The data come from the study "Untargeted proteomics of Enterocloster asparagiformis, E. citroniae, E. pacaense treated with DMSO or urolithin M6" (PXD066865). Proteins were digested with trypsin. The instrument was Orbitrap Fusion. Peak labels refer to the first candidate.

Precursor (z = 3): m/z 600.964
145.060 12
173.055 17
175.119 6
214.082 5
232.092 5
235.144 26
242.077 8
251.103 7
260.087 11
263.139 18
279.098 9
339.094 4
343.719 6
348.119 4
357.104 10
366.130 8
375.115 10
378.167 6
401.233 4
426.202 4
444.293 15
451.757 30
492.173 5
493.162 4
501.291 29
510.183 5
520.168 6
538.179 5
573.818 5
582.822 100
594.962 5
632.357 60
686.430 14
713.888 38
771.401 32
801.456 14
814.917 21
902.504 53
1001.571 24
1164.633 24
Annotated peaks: a(2) = 145.060; b(2) = 173.055; y(1) = 175.119; a(3) = 232.092; internal YV-28 = 235.144; b(3)-18 = 242.077; internal DY-28 = 251.103; b(3) = 260.087; internal YV = 263.139; internal DY = 279.098; y(6)^2 = 343.719; internal SDY-18 = 348.119; b(4)-18 = 357.104; internal SDY = 366.130; b(4) = 375.115; internal DYV = 378.167; y(7)^2 = 401.233; internal YVY = 426.202; y(4) = 444.293; y(8)^2 = 451.757; y(9)^2 = 501.291; a(5) = 510.183; b(5)-18 = 520.168; b(5) = 538.179; y(10)-18^2 = 573.818; y(10)^2 = 582.822; prec-18^3 = 594.962; y(11)^2 = 632.357; y(6) = 686.430; y(12)^2 = 713.888; y(13)^2 = 771.401; y(7) = 801.456; y(14)^2 = 814.917; y(8) = 902.504; y(9) = 1001.571; y(10) = 1164.633
ID: DGSDYVYVTDNKGVIR [high]
PTMs: none | Matched intensity: 97% | Bonds covered: 11 of 15 | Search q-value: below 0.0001 | From protein: Glucan-binding YG repeat protein (ABID13_002364, A0ABV2FXG7) | Species: Enterocloster citroniae